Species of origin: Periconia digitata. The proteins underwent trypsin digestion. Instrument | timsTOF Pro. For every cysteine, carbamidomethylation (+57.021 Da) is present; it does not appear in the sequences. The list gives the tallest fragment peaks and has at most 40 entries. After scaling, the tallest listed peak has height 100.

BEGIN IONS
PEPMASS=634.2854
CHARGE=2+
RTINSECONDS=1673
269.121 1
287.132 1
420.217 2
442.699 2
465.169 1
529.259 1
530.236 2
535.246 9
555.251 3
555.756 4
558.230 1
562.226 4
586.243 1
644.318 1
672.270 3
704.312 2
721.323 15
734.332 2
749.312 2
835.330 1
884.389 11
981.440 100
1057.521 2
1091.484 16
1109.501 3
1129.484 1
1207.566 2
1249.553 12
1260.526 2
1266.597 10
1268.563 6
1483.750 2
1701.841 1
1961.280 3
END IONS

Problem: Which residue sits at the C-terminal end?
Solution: K, that is, lysine.

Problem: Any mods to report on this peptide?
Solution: None.

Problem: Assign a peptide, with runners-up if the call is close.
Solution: GTQPYWDWSK
Reliability: 99%
Alternatives: none

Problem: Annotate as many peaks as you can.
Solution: y3 = 420.217; y4 = 535.246; y5 = 721.323; y6 = 884.389; y6^2 = 442.699; y7 = 981.440; y8 = 1109.501; y8^2 = 555.251; b3 = 287.132; y8-H2O = 1091.484; b3-H2O = 269.121; int. YWD = 465.169; int. PYWD = 562.226; int. PYWDWS = 835.330; y8^2 13C = 555.756

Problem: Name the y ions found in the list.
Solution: y3, y4, y5, y6, y7 and y8.

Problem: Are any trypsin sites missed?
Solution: Count: 0.

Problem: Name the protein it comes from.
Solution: Tyrosinase copper-binding domain-containing protein (PDIGIT_LOCUS9037, A0A9W4UHT5), residues 157 to 166.

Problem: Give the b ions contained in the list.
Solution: b3.